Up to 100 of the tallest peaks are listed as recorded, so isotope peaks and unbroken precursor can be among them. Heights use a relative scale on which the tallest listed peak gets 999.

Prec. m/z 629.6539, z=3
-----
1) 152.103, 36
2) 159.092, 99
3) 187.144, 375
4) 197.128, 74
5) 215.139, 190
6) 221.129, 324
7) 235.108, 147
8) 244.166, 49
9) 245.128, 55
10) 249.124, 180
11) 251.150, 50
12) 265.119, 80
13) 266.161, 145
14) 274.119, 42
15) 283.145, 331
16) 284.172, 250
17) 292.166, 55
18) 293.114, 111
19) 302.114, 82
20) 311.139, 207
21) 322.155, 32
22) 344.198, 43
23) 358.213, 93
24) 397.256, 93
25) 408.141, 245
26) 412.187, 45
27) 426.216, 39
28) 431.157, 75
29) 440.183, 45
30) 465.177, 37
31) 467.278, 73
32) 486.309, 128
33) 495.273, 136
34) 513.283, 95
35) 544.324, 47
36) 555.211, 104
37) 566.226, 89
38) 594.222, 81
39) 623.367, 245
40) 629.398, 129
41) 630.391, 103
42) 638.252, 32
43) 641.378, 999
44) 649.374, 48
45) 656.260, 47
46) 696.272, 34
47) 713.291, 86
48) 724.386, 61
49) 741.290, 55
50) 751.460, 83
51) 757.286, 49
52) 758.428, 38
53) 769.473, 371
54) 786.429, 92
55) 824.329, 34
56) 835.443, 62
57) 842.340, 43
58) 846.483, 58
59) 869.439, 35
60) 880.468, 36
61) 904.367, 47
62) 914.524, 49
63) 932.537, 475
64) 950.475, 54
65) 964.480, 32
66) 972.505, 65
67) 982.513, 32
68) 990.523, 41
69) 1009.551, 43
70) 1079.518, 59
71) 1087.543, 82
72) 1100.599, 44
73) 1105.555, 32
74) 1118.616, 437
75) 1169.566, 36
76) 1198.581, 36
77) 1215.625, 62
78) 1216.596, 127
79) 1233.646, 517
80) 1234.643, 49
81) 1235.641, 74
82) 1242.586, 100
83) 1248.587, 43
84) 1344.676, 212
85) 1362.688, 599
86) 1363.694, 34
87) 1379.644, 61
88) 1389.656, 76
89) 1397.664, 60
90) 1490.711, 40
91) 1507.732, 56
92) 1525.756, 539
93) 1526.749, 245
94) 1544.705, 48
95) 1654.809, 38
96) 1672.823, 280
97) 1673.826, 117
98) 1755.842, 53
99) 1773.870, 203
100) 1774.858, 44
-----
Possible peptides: {"ITFYEDWYKPFLHK": "almost certain"}
Modifications: none
Chemical formula: C95H127N19O22
Error: -0.2 ppm
Bond coverage: 12 of 13
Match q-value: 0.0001
From protein: Protein kinase domain-containing protein (g.16810, A0A1B6EMR9)
Position in protein: 48-61
Precursor neutral mass: 1885.940 Da
Peak identities: 159.092 is immonium W; 187.144 is a2; 197.128 is b2-H2O; 215.139 is b2; 221.129 is internal-TF-CO; 245.128 is internal-PF; 249.124 is internal-TF; 251.150 is internal-LH; 265.119 is internal-YE-CO; 266.161 is y2-H2O; 274.119 is internal-DW-CO; 283.145 is internal-FY-CO; 284.172 is y2; 292.166 is internal-YK; 293.114 is internal-YE; 302.114 is internal-DW; 311.139 is internal-FY; 344.198 is b3-H2O; 358.213 is internal-PFL; 397.256 is y3; 408.141 is internal-YED; 412.187 is internal-TFY; 431.157 is internal-EDW; 440.183 is internal-FYE; 465.177 is internal-DWY; 486.309 is internal-KPFL; 495.273 is internal-PFLH; 544.324 is y4; 555.211 is internal-FYED; 594.222 is internal-YEDW; 641.378 is y5; 769.473 is y6; 932.537 is y7; 1118.616 is y8; 1215.625 is y9-H2O; 1233.646 is y9; 1234.643 is y9 M+1; 1235.641 is y9 M+2; 1344.676 is y10-H2O; 1362.688 is y10; 1363.694 is y10 M+1; 1490.711 is b11; 1507.732 is y11-H2O; 1525.756 is y11; 1526.749 is y11 M+1; 1654.809 is y12-H2O; 1672.823 is y12; 1673.826 is y12 M+1; 1755.842 is y13-H2O; 1773.870 is y13

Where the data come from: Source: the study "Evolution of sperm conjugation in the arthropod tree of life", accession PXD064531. Experimental condition: organism: Cuerna striata; material: spermatostyles (pooled from several males); extract: SDS-PAGE gel slice, in-gel tryptic digest; fraction: gel slice 3. The peptides come from proteins digested with trypsin. Spectra from Orbitrap Fusion Lumos.